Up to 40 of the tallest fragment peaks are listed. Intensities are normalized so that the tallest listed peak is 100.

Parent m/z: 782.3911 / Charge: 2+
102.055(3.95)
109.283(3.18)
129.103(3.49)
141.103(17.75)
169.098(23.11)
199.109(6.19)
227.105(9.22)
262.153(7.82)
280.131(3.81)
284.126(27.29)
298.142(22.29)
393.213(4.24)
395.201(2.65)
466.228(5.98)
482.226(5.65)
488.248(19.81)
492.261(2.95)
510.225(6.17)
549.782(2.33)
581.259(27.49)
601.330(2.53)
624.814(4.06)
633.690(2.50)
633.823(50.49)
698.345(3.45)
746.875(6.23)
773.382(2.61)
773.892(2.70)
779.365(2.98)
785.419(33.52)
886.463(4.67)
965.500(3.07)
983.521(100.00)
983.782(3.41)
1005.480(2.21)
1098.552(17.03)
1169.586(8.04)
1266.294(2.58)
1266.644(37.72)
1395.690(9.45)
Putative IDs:
  APEPADPTPSLPESR: 0.99
Modifications: none
Formula: C67H106N18O25
Calculated mass: 1562.7577 Da
Precursor error: +6.4 ppm
Matched intensity: 96%
Source protein: Peptidoglycan-binding protein (C3Y92_06160, A0A4P6HJ27)
Observed mass: 1562.768 Da
Stretches of unproven order: P9-S10, P12-E13, S14-R15
What each peak is:
102.055(3.95) imm E
109.283(3.18) ?
129.103(3.49) ?
141.103(17.75) a2
169.098(23.11) b2
199.109(6.19) int(PT)
227.105(9.22) int(PE)
262.153(7.82) y2
280.131(3.81) b3-H2O
284.126(27.29) int(PAD)
298.142(22.29) b3
393.213(4.24) y7^2
395.201(2.65) ?
466.228(5.98) b5
482.226(5.65) int(PADPT)
488.248(19.81) y4
492.261(2.95) y9^2
510.225(6.17) int(PEPAD)
549.782(2.33) y10^2
581.259(27.49) b6
601.330(2.53) y5
624.814(4.06) y12-H2O^2
633.690(2.50) ?
633.823(50.49) y12^2
698.345(3.45) y13^2
746.875(6.23) y14^2
773.382(2.61) parent-H2O^2
773.892(2.70) ?
779.365(2.98) b8
785.419(33.52) y7
886.463(4.67) y8
965.500(3.07) y9-H2O
983.521(100.00) y9
983.782(3.41) ?
1005.480(2.21) ?
1098.552(17.03) y10
1169.586(8.04) y11
1266.294(2.58) ?
1266.644(37.72) y12
1395.690(9.45) y13

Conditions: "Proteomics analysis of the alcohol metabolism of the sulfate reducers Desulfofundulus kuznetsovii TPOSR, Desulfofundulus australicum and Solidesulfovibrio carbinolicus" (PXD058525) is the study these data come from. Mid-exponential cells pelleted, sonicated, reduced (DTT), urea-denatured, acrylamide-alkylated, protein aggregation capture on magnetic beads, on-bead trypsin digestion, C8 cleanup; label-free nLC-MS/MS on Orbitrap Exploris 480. Experimental condition: material: cells; genotype: wild type; treatment: electron donor: ethanol; dose: 20 mM; medium: sulfate basal medium with cobalt and vitamin B12; time: mid-exponential phase. Cleavage enzyme: trypsin. For these measurements the instrument was Orbitrap Exploris 480 and fragmentation was done by HCD.